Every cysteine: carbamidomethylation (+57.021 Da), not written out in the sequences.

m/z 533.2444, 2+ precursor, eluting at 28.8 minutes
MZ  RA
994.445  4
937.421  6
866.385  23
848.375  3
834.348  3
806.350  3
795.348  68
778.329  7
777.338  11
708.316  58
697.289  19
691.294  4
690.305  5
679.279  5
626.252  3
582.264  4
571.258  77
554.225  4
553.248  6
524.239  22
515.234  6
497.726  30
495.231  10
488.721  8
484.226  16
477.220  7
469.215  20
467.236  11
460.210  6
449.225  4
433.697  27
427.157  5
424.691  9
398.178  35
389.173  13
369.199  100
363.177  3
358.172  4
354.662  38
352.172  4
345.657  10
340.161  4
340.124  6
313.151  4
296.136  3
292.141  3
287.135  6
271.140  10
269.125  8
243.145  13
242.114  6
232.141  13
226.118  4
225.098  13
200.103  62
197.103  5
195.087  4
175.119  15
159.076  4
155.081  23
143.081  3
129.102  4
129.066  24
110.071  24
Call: AGAASHSDHGR [almost certain, 99%]
Modifications: none; Theoretical neutral mass: 1064.4748 Da; Explained intensity: 93%; Backbone bonds with an ion: 10 of 10; Measured neutral mass: 1064.474 Da; Residues whose order the peaks leave open: none
Fragment ions: 110.07 = immonium H; 129.07 = b2; 143.08 = internal AA; 159.08 = internal AS; 175.12 = y1; 195.09 = internal HG; 197.10 = internal SH-CO; 200.10 = b3; 225.10 = internal SH; 232.14 = y2; 243.15 = a4; 271.14 = b4; 287.14 = internal GAAS; 296.14 = internal ASH; 340.12 = internal HSD; 340.16 = b5-H2O; 345.66 = y6-H2O^2; 352.17 = y3-NH3; 354.66 = y6^2; 358.17 = b5; 369.20 = y3; 389.17 = y7-H2O^2; 398.18 = y7^2; 424.69 = y8-H2O^2; 427.16 = internal SHSD; 433.70 = y8^2; 460.21 = y9-H2O^2; 467.24 = a6; 469.22 = y9^2; 477.22 = b6-H2O; 484.23 = y4; 488.72 = y10-H2O^2; 495.23 = b6; 497.73 = y10^2; 524.24 = prec-H2O^2; 553.25 = y5-H2O; 571.26 = y5; 582.26 = b7; 679.28 = b8-H2O; 690.31 = y6-H2O; 691.29 = y6-NH3; 697.29 = b8; 708.32 = y6; 777.34 = y7-H2O; 778.33 = y7-NH3; 795.35 = y7; 806.35 = a9; 834.35 = b9; 848.38 = y8-H2O; 866.39 = y8; 937.42 = y9; 994.45 = y10

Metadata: Protease used: trypsin. MS instrument: Orbitrap Exploris 480 | fragmentation: HCD.